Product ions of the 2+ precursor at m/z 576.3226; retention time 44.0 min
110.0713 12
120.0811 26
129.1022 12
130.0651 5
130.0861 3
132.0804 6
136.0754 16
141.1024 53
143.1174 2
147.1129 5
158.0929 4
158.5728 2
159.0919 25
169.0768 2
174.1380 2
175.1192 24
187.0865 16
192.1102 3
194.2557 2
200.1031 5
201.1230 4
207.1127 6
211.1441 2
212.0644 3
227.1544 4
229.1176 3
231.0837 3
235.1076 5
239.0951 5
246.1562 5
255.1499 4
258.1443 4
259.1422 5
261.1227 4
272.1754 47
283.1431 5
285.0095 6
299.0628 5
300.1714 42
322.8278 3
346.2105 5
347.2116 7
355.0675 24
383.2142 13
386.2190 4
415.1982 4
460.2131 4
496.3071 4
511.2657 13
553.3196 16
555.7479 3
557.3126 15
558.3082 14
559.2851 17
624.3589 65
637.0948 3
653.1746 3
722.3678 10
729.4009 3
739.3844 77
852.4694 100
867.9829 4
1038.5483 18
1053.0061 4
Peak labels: y1 +R 175.1192; y2 +A 246.1562; y3 +H 383.2142; y5 +GI 553.3196; y6 +A 624.3589; y7 +D 739.3844; y8 +L 852.4694; y9 +W 1038.5483; b2 +IW 300.1714; y1-NH3 158.0929; y9-NH3^2 511.2657; a2 272.1754; int(LD-CO) 201.1230; int(LD) 229.1176; int(WLD) 415.1982; imm(H) 110.0713; imm(W) 159.0919
Candidate sequences: {"IWLDAGIHAR": "99%"}
Modifications: none | Share of listed intensity explained: 58% | Cleavages seen: 8 of 9 | From protein: Carboxypeptidase A2 (CPA2, P48052) | Observed mass: 1150.631 Da | Order not fixed by the main ion series: G6-I7

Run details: The sample is from Homo sapiens. The method of fragmentation was HCD.